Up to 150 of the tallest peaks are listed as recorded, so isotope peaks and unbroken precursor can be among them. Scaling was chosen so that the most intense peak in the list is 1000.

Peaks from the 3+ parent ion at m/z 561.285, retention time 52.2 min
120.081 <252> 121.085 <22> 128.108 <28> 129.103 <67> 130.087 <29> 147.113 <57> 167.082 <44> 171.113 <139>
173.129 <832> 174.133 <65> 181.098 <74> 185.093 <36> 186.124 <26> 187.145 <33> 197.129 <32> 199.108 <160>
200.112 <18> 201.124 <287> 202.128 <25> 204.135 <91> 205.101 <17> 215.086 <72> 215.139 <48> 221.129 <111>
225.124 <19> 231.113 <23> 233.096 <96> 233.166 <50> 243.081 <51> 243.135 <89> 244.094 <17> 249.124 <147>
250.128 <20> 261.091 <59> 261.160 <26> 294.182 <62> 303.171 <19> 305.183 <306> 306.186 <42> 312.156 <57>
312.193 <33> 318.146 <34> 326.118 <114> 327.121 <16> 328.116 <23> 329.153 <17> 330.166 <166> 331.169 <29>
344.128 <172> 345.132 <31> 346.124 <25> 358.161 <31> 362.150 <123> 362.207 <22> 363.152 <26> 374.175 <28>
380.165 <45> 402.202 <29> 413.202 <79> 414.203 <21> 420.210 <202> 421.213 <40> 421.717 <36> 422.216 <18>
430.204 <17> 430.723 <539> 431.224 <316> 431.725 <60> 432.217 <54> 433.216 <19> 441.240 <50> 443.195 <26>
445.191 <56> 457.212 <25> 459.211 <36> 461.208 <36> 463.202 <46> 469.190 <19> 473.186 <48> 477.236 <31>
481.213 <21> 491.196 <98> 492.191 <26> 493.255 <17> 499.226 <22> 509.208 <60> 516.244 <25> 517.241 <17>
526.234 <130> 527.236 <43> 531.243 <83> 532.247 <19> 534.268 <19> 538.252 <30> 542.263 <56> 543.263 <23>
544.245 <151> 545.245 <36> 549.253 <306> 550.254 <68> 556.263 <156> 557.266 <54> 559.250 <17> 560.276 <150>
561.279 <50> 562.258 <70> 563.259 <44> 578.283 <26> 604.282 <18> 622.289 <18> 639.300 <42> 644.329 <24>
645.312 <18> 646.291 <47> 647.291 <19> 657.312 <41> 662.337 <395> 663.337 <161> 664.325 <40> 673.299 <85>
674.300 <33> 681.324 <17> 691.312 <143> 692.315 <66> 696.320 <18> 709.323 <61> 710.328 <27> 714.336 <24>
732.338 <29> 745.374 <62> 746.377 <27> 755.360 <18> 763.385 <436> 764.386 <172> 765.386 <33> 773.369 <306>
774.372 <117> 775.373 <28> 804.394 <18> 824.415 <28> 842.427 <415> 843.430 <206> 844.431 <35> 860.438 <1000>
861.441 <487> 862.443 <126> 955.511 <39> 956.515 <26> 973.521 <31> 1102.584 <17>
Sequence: SLEMTFIPTIEDTGK (prob. 0.99)
Elemental formula: C74H120N16O26S
Monoisotopic mass: 1680.8280 Da
Share of listed intensity explained: 78%
From protein: Vascular cell adhesion protein 1 (VCAM1, P19320)
Species: Homo sapiens
Explained peaks:
  147.11 y1
  204.14 y2
  305.18 y3
  420.21 y4
  549.25 y5
  662.34 y6
  763.39 y7
  860.44 y8
  430.72 y8++
  973.52 y9
  201.12 b2
  330.17 b3
  461.21 b4
  709.32 b6
  129.10 y1-H2O
  130.09 y1-NH3
  186.12 y2-H2O
  402.20 y4-H2O
  531.24 y5-H2O
  644.33 y6-H2O
  645.31 y6-NH3
  745.37 y7-H2O
  842.43 y8-H2O
  955.51 y9-H2O
  1102.58 y10-H2O
  312.16 b3-H2O
  443.20 b4-H2O
  544.25 b5-H2O
  691.31 b6-H2O
  804.39 b7-H2O
  173.13 a2
  433.22 a4
  681.32 a6
  171.11 int(PT-CO)
  181.10 int(PT-H2O)
  187.15 int(TI-CO)
  197.13 int(TI-H2O)
  199.11 int(PT)
  205.10 int(MT-CO)
  215.09 int(MT-H2O)
  215.14 int(TI)
  221.13 int(TF-CO)
  225.12 int(LE-H2O)
  231.11 int(TF-H2O)
  233.10 int(MT)
  233.17 int(FI-CO)
  243.08 int(EM-H2O)
  243.14 int(LE)
  249.12 int(TF)
  261.09 int(EM)
  261.16 int(FI)
  294.18 int(IPT-H2O)
  312.19 int(IPT)
  328.12 int(EDT-H2O)
  346.12 int(EDT)
  358.16 int(IED)
  362.21 int(TFI)
  374.18 int(LEM)
  380.17 int(MTF)
  459.21 int(TIED)
  509.21 int(EMTF)
  556.26 int(PTIED)
  657.31 int(PTIEDT)
  120.08 imm F
  121.09 imm F isotope
  174.13 a2 isotope
  200.11 int(PT) isotope
  202.13 b2 isotope
  250.13 int(TF) isotope
  306.19 y3 isotope
  331.17 b3 isotope
  421.21 y4 isotope
  422.22 y4 2nd isotope
  431.22 y8++ isotope
  431.73 y8++ 2nd isotope
  532.25 y5-H2O isotope
  545.25 b5-H2O isotope
  550.25 y5 isotope
  557.27 int(PTIED) isotope
  663.34 y6 isotope
  692.32 b6-H2O isotope
  710.33 b6 isotope
  746.38 y7-H2O isotope
  764.39 y7 isotope
  765.39 y7 2nd isotope
  843.43 y8-H2O isotope
  844.43 y8-H2O 2nd isotope
  861.44 y8 isotope
  862.44 y8 2nd isotope
  956.52 y9-H2O isotope

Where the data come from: The sample analysed here came from Homo sapiens. Protease for the digest: trypsin. Spectra were acquired by HCD fragmentation.